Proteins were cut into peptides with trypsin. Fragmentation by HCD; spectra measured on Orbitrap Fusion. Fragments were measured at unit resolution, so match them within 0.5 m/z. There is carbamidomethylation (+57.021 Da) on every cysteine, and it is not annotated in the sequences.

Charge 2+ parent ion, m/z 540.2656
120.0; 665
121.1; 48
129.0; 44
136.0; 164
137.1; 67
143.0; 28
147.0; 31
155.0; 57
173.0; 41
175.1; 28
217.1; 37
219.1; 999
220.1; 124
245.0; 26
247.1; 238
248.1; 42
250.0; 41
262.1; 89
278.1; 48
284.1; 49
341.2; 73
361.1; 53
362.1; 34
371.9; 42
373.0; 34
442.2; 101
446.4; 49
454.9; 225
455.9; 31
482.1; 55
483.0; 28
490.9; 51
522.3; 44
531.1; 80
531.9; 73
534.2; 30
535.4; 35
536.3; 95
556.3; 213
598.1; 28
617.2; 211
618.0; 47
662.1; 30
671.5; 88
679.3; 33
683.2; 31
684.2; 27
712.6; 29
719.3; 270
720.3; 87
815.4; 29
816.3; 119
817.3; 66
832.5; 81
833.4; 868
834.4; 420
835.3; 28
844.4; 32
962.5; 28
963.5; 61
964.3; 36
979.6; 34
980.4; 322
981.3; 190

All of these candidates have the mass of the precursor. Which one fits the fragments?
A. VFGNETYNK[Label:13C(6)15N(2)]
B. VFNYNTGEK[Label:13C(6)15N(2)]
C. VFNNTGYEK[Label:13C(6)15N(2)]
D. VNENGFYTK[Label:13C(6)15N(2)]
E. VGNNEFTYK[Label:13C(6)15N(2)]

VFNYNTGEK[Label:13C(6)15N(2)], option B.

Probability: 0.99
Peak annotations: y1 at 155.0, y2 at 284.1, y3 at 341.2, y4 at 442.2, y5 at 556.3, y6 at 719.3, y7 at 833.4, y8 at 980.4, y8++ at 490.9, b2 at 247.1, b3 at 361.1, y7-H2O at 815.4, y7-NH3 at 816.3, y8-NH3 at 963.5, a2 at 219.1, imm. F at 120.0, imm. Y at 136.0, y6 isotope at 720.3, y7-NH3 isotope at 817.3, y7 isotope at 834.4, y8-NH3 isotope at 964.3, y8 isotope at 981.3